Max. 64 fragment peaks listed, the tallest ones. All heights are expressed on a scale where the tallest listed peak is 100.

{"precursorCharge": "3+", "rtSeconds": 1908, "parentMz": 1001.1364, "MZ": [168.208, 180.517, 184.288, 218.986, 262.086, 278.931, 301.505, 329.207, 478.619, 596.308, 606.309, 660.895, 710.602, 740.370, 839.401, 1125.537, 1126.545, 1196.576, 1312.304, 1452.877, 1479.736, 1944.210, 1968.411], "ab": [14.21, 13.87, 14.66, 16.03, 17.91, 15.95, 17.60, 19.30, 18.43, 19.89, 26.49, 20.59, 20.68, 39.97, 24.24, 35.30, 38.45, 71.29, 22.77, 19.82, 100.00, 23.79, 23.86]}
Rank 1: VGM[Oxidation]NLESSASEGVSASPSVAYQDIDDTKK
Match probability: 60%
Neutral mass: 3000.387 Da
Matched peaks:
1479.736 → y13+
1196.576 → y10+
740.370 → y13++
1126.545 → y9+ isotope
1125.537 → y9+
606.309 → y5+
596.308 → b6-CH4SO+
262.086 → internal-M[Oxidation]N

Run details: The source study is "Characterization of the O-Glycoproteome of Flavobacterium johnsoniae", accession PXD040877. Sample organism: Flavobacterium johnsoniae UW101. Sample conditions: strain: UW101; extract: SDS-PAGE gel bands, trypsin digest. The proteins had been digested by trypsin. Data were collected on Orbitrap Fusion Lumos.